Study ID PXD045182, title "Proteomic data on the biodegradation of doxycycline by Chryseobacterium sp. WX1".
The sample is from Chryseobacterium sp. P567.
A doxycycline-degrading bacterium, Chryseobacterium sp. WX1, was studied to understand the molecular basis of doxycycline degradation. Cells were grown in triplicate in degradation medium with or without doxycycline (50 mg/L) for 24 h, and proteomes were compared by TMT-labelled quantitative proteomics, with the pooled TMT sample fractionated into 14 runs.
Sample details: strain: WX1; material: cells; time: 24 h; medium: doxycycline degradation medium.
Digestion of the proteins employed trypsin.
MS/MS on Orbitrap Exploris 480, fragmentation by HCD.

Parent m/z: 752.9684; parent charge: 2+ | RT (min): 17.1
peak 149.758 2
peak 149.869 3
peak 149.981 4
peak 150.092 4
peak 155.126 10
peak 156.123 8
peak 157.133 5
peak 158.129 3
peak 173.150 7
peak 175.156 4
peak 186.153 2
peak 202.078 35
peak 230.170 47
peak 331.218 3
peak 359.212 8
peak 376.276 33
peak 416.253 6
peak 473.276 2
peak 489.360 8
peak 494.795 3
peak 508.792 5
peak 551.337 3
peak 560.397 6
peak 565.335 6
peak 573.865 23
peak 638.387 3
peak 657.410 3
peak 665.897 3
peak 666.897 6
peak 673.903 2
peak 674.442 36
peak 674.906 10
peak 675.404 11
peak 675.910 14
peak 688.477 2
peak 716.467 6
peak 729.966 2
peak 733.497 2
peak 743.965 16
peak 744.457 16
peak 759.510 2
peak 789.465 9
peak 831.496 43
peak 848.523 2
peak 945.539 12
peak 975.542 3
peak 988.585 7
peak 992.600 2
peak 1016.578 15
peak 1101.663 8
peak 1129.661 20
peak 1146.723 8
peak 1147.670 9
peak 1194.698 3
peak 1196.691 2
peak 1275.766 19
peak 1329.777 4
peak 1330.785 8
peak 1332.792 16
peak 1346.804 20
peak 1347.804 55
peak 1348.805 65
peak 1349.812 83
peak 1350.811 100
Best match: (+229.16)-EK(+229.16)DNALK(+229.16) (confidence 0.99)
Theoretical neutral mass: 1503.9229 Da
Backbone bonds with an ion: 6 of 6
Observed mass: 1503.922 Da
Order not shown by the fragments: none
Assigned peaks:
intact tag: 230.170
a1: 331.218
b1: 359.212
y1: 376.276
b4^2+: 473.276
y2: 489.360
b5^2+: 508.792
y3: 560.397
b6^2+: 565.335
y6^2+: 573.865
y4-NH3: 657.410
y4: 674.442
a2: 688.477
b2: 716.467
parent-H2O^2+: 743.965
parent-NH3^2+: 744.457
y5: 789.465
b3: 831.496
b4: 945.539
a5: 988.585
b5: 1016.578
a6: 1101.663
b6: 1129.661
y6: 1146.723